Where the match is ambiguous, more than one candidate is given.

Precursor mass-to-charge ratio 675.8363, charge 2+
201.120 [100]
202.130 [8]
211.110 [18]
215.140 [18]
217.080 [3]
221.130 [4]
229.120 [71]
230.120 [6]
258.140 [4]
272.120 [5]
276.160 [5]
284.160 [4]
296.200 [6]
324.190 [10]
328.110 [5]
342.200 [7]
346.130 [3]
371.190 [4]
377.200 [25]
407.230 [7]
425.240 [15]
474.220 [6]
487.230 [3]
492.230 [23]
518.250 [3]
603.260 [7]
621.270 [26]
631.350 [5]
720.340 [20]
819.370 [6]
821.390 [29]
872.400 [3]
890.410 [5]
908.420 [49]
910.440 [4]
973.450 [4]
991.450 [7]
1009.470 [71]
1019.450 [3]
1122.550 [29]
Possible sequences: {"EVITSTVEDTEK": 0.99}
Modifications: none | Formula: C56H95N13O25 | Monoisotopic mass: 1349.6562 Da | Matched intensity: 86% | Bond coverage: 9 of 11 | Protein: Epiplakin 1 (Eppk1, A0A8I6AHY5) | Species: Rattus norvegicus | Precursor neutral mass: 1349.658 Da | Residues whose order the peaks leave open: E1-V2, E11-K12
Fragment assignments:
  201.12 a2
  211.11 b2-H2O
  215.14 internal IT
  217.08 internal DT
  229.12 b2
  258.14 y2-H2O
  276.16 y2
  324.19 b3-H2O
  342.20 b3
  377.20 y3
  425.24 b4-H2O
  474.22 y4-H2O
  492.23 y4
  603.26 y5-H2O
  621.27 y5
  720.34 y6
  821.39 y7
  890.41 y8-H2O
  908.42 y8
  991.45 y9-H2O
  1009.47 y9
  1122.55 y10

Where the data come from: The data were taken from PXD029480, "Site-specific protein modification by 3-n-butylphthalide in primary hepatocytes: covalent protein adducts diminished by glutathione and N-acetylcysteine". Sample origin: Rattus norvegicus. For digestion, trypsin was used. MS/MS acquired on Q Exactive HF-X.